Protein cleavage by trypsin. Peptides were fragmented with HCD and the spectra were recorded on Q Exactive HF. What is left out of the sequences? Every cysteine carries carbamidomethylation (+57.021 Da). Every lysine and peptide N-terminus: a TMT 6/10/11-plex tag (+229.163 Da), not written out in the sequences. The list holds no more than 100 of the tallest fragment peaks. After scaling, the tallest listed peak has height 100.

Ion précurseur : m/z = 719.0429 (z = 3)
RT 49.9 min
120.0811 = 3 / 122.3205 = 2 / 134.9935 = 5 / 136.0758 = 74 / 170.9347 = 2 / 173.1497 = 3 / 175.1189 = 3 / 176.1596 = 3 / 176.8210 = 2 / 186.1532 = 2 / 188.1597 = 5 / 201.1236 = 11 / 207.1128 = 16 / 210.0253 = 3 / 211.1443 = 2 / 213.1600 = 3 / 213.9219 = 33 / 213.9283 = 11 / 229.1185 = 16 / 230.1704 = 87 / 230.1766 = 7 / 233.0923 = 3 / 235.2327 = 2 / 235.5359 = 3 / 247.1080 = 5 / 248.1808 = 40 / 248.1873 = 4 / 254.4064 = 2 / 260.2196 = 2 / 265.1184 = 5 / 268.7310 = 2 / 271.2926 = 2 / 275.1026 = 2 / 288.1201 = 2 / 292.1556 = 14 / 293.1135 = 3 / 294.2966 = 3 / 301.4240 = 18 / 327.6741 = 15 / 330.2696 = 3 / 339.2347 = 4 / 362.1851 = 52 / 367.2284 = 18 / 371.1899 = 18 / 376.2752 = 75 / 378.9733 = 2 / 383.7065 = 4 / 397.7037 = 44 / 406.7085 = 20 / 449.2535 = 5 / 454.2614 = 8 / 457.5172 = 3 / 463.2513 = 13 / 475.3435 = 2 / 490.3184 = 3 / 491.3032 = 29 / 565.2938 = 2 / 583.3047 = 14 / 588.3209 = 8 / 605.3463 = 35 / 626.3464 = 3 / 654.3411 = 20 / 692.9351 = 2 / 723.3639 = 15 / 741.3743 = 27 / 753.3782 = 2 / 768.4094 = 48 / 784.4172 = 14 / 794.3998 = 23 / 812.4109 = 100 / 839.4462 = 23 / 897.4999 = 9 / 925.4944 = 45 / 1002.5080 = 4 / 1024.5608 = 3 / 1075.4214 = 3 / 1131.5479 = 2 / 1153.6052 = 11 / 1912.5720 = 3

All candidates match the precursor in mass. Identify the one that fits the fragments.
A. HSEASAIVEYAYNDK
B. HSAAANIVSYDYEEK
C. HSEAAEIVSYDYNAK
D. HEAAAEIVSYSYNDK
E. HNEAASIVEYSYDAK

A

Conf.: 99%
Ions assigned:
812.4109	b6
230.1704	tag ion
376.2752	y1
136.0758	imm. Y
362.1851	b5-H2O++
768.4094	y4
925.4944	b7
397.7037	b6-H2O++
605.3463	y3
491.3032	y2
741.3743	b5
794.3998	b6-H2O
839.4462	y5
406.7085	b6++
654.3411	b4
367.2284	b1
371.1899	b5++
229.1185	int(VE)
723.3639	b5-H2O
327.6741	b4++
784.4172	a6
292.1556	b3++
583.3047	b3
463.2513	b7++
1153.6052	b9
201.1236	int(VE-CO)
897.4999	a7
588.3209	y3-NH3
454.2614	b2
265.1184	int(EY-CO)
339.2347	a1
1002.5080	y6
293.1135	int(EY)
626.3464	a4
1024.5608	b8
213.1600	int(IV)
1131.5479	y7
565.2938	b3-H2O
288.1201	int(SEA)
275.1026	int(EY-H2O)